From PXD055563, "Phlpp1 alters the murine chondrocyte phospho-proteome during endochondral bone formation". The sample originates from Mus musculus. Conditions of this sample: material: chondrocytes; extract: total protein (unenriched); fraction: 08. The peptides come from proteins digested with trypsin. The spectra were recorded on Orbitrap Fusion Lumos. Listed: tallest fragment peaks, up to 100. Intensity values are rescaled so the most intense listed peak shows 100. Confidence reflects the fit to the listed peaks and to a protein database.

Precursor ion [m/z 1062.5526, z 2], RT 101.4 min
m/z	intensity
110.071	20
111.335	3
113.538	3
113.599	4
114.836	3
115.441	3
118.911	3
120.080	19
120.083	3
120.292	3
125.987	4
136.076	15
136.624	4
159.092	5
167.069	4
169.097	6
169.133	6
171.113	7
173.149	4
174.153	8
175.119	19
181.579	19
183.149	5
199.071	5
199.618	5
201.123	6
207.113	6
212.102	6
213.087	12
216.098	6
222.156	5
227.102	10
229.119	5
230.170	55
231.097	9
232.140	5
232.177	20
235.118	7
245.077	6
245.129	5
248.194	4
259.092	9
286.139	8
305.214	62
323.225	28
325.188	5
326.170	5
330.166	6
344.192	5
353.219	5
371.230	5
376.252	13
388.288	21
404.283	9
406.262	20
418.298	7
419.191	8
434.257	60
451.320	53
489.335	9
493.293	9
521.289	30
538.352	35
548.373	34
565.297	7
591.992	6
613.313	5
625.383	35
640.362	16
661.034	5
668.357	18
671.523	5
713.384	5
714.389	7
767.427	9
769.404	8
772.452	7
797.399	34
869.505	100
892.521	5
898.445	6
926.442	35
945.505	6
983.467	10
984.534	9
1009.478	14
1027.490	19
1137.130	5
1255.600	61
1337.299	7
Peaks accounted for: 120.080 (imm F), 201.123 (int(LD-CO)), 213.087 (int(DP)), 229.119 (int(LD)), 231.097 (int(ET)), 245.129 (int(PF)), 259.092 (int(EE)), 305.214 (whole tag), 326.170 (int(LDP)), 330.166 (int(TLD)), 406.262 (a1), 419.191 (int(PFSS)), 434.257 (b1), 451.320 (y1), 493.293 (a2), 521.289 (b2), 538.352 (y2), 625.383 (y3), 640.362 (a3), 668.357 (b3), 769.404 (a4), 772.452 (y4), 797.399 (b4), 869.505 (y5), 898.445 (a5), 926.442 (b5), 984.534 (y6), 1009.478 (b6-H2O), 1027.490 (b6), 1255.600 (b8)
Best hit: (tmtpro)-ESFEETLDPFSSK(tmtpro)
How sure: 99%
Competing matches: nothing close
Theoretical neutral mass: 2123.0920 Da; Error: -0.6 ppm; Intensity explained: 58%; Bonds covered: 12 of 12; Species: Mus musculus; Observed mass: 2123.091 Da